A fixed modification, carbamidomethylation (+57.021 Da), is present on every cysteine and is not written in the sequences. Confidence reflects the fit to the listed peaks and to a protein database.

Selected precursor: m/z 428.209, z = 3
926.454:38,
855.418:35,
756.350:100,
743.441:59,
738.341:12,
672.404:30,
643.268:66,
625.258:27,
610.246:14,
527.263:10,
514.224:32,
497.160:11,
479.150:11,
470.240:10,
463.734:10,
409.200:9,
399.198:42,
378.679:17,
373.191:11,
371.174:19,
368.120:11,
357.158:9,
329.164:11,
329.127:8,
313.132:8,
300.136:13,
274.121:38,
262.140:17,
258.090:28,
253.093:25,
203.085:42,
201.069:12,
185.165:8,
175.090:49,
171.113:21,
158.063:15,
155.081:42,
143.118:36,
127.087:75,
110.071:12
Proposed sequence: PCVAVLEDHDK
Posterior probability: 0.99
Modified residues: only the fixed ones; Chemical formula: C54H87N15O19S; Theoretical neutral mass: 1281.6023 Da; Bond coverage: 8 of 10; Taxon: Homo sapiens; Order not fixed by the main ion series: P1-C2, D10-K11
Peak labels: 110.071 (H immonium); 143.118 (internal VA-CO); 171.113 (internal VA); 253.093 (internal DH); 258.090 (b2); 262.140 (y2); 313.132 (y5-H2O^2); 329.164 (a3); 357.158 (b3); 368.120 (internal DHD); 378.679 (y6^2); 399.198 (y3); 463.734 (y8^2); 497.160 (internal EDHD); 514.224 (y4); 527.263 (b5); 625.258 (y5-H2O); 643.268 (y5); 738.341 (y6-H2O); 756.350 (y6); 855.418 (y7); 926.454 (y8)

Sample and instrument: Sample source (organism): Homo sapiens. Fragmentation | HCD.